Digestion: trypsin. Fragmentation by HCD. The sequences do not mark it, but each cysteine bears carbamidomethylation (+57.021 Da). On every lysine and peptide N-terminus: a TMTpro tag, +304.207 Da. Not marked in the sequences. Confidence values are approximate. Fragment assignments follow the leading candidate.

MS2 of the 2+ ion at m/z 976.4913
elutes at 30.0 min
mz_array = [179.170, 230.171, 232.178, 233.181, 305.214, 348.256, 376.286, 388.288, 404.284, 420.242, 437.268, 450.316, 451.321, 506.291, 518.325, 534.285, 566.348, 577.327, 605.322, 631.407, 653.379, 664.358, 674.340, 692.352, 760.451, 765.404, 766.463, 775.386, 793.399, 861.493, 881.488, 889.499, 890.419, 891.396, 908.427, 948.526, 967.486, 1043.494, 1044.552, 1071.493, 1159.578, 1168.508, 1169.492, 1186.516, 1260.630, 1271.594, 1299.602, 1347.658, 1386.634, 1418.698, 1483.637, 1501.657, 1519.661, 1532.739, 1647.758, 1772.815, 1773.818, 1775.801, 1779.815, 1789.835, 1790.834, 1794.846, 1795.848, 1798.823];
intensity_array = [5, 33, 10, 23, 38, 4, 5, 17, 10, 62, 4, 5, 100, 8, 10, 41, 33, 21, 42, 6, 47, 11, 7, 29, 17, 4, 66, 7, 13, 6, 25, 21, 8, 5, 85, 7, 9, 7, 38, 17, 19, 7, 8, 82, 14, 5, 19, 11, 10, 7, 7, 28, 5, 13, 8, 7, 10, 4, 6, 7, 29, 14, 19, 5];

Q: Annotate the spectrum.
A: y1 451.321, b6 908.427, b8 1186.516, y4 766.463, b1 420.242, y3 653.379, b3 605.322, b2 534.285, whole tag 305.214, y6 1044.552, y2 566.348, b4 692.352, b11 1501.657, y5 881.488, a3 577.327, y7 1159.578, b9 1299.602, b7 1071.493, y8 1260.630, b5 793.399, y11 1532.739, y9 1347.658, a4 664.358, b10 1386.634, precursor-H2O++ 967.486, b6-H2O 890.419, a2 506.291, b8-NH3 1169.492, a7 1043.494, y10 1418.698, b8-H2O 1168.508, b5-H2O 775.386, y9++ 674.340, b6-NH3 891.396, a5 765.404

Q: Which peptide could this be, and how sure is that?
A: N[Deamidated]NASTDYDLSDK
Reliability: 99%
Other candidates: none close

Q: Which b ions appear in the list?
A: b1, b2, b3, b4, b5, b6, b7, b8, b9, b10 and b11.